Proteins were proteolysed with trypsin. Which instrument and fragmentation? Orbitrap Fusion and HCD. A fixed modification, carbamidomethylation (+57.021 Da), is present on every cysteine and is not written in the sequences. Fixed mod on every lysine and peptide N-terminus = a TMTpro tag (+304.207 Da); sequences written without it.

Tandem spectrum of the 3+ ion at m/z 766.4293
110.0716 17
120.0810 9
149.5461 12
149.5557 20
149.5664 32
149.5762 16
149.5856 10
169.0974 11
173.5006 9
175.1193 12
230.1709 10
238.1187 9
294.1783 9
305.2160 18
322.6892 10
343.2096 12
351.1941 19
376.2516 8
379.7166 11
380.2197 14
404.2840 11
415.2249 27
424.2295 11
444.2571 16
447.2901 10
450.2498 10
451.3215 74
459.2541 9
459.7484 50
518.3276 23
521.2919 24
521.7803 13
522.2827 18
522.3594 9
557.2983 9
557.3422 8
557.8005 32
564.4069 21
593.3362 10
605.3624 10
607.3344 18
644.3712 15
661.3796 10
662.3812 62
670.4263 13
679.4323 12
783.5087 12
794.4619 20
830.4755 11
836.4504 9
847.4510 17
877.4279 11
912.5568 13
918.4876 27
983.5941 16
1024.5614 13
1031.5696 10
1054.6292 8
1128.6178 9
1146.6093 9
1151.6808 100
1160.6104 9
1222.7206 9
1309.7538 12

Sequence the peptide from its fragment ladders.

The precursor at m/z 766.4293 with charge 3+ has a neutral mass of 2296.266 Da.

y series from the C-terminal end, starting value H2O + H+ (19.018):
y1 175.1193: +156.1015 = R
y3 343.2096: +168.0903 = a gap, perhaps A + P
y4 444.2571: +101.0475 = T
y5 557.3422: +113.0851 = L/I
y6 670.4263: +113.0841 = L/I
y7 783.5087: +113.0824 = L/I
y8 912.5568: +129.0481 = E
y9 983.5941: +71.0373 = A
y10 1054.6292: +71.0351 = A
y11 1151.6808: +97.0516 = P
y12 1222.7206: +71.0398 = A
y13 1309.7538: +87.0332 = S
Taking the last y ion from MH+ leaves 987.52 = a stretch that the mass alone does not identify

b series, reading in from the N-terminus, initial value a proton (1.007):
b1 376.2516: +375.2443 = A with the terminal +304.21
b2 447.2901: +71.0385 = A
b3 518.3276: +71.0375 = A
b4 605.3624: +87.0348 = S
b5 662.3812: +57.0188 = G
b7 830.4755: +168.0943 = a gap, perhaps A + P
b(n) 1146.6093: +316.1338 = a gap, perhaps C(+57.02) + R

Across the two ladders, b 830.4755 to the complement of y 1309.7538: 158.05 = a gap, perhaps A + S, or G + T

Result: AAASG{168.0943}{158.05}SAPAAELLLT{168.0903}R, incomplete where a mass is shown. L stands for leucine or isoleucine, which have the same mass.

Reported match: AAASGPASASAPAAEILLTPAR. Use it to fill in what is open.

The gap of 168.0943 is PA, calculated 168.090.
The gap of 158.05 is SA, calculated 158.069.
The gap of 168.0903 is PA, calculated 168.090.
Calculated mass 2296.271 Da; observed 2296.266 Da.

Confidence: very strong, 99%
Explained peaks:
  175.1193 y1
  305.2160 cleaved tag
  343.2096 y3
  376.2516 b1
  444.2571 y4
  447.2901 b2
  518.3276 b3
  557.3422 y5
  605.3624 b4
  644.3712 b5-H2O
  662.3812 b5
  670.4263 y6
  783.5087 y7
  830.4755 b7
  912.5568 y8
  983.5941 y9
  1054.6292 y10
  1146.6093 b11
  1151.6808 y11
  1222.7206 y12
  1309.7538 y13